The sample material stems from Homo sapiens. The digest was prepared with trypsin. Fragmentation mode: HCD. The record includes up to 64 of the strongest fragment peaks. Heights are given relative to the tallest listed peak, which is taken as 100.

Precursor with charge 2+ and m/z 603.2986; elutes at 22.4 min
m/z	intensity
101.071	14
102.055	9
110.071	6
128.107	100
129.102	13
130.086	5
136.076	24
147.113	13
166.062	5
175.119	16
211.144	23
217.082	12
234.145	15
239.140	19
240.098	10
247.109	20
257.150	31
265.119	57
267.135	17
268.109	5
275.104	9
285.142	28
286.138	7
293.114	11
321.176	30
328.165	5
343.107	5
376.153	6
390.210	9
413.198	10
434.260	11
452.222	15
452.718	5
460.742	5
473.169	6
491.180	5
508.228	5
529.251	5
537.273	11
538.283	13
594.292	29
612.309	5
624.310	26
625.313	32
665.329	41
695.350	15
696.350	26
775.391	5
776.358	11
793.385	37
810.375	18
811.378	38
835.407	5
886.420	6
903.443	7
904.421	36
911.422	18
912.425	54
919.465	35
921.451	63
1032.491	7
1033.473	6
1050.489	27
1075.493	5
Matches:
1. [+42.0106]-LEQQAC[+57.0215]LSSK	almost certain, 99%
Modified residues: acetylation on the N-terminus and carbamidomethylation on C6
Chemical formula: C49H84N14O19S
Calculated mass: 1204.5758 Da
Mass error: +5.7 ppm
Bond coverage: 9 of 9
Observed mass: 1204.583 Da
Peaks accounted for: immonium Q = 101.07; immonium E = 102.06; a1 = 128.11; y1-H2O = 129.10; y1-NH3 = 130.09; y1 = 147.11; y2 = 234.15; a2 = 257.15; b2-H2O = 267.14; b2 = 285.14; y3 = 321.18; b3 = 413.20; y4 = 434.26; y8-H2O 2+ = 452.22; y8-NH3 2+ = 452.72; y5 = 594.29; b5 = 612.31; y6 = 665.33; y7-H2O = 775.39; y7-NH3 = 776.36; y7 = 793.39; y8-H2O = 903.44; y8-NH3 = 904.42; y8 = 921.45; y9-H2O = 1032.49; y9-NH3 = 1033.47; y9 = 1050.49